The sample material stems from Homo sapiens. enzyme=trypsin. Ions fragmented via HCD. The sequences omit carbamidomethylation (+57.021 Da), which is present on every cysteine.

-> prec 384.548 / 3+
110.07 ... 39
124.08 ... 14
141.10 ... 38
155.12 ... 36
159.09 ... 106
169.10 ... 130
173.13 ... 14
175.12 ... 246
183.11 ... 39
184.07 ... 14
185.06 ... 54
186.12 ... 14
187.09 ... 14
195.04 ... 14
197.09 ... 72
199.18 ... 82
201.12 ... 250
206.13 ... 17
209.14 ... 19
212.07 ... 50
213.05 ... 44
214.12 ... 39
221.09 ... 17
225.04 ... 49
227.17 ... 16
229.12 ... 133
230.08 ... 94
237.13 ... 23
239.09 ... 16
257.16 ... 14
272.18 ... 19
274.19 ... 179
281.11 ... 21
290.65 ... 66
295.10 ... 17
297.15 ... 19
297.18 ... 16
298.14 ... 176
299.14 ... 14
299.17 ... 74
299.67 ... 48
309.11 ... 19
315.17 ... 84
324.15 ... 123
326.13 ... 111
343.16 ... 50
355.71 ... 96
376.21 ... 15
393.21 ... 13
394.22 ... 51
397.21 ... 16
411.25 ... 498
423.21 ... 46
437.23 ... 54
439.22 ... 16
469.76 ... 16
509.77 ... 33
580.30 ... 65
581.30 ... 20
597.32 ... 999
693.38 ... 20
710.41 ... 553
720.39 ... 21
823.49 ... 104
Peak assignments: 175.12 y1+; 274.19 y2+; 411.25 y3+; 206.13 y3++; 597.32 y4+; 299.17 y4++; 710.41 y5+; 355.71 y5++; 823.49 y6+; 469.76 y7++; 214.12 b2+; 257.16 y2-NH3+; 394.22 y3-NH3+; 580.30 y4-NH3+; 290.65 y4-NH3++; 693.38 y5-NH3+; 197.09 b2-NH3+; 186.12 a2+; 199.18 internal LI-CO; 201.12 internal N[+0.9840]L-CO; 209.14 internal HV-CO; 227.17 internal LI; 229.12 internal N[+0.9840]L; 230.08 internal NN[+0.9840]; 237.13 internal HV; 324.15 internal WH; 343.16 internal NN[+0.9840]L; 423.21 internal WHV; 437.23 internal IWH; 110.07 imm H; 159.09 imm W
Candidate peptides:
#1 VNN[+0.9840]LIWHVR: high
Formula: C53H82N16O13
Monoisotopic mass: 1150.6247 Da
Protein's organism: Homo sapiens
Measured neutral mass: 1150.622 Da
Stretches of unproven order: V1-N2